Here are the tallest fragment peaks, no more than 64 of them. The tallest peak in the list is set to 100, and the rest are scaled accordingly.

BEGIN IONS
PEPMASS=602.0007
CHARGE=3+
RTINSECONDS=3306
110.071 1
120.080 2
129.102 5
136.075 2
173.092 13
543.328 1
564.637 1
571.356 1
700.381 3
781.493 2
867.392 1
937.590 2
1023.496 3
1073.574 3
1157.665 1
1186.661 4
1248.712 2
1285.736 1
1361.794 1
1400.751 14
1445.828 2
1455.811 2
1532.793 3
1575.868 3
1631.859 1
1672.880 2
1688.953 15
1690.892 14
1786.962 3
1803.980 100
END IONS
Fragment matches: 571.356: y5, 781.493: y7 +PL, 937.590: y8 +R, 1445.828: y12, 1688.953: y14 +SR, 867.392: b7, 1023.496: b8 +R, 1672.880: b14, 1803.980: prec, 120.080: F immonium
Peptide matches: {"DSRFVFDRPLPVSRL": 0.90}
Modifications: none; Chemical formula: C82H130N24O22; Calculated monoisotopic mass: 1802.9792 Da; Precursor error: +0.6 ppm; Share of listed intensity explained: 62%; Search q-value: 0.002; Protein's organism: Bos taurus; Order taken from the database: S2-R3, F4-D7, P9-L10, P11-R14

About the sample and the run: Sample species: Bos taurus. Which protease was used? None; the peptides were measured undigested.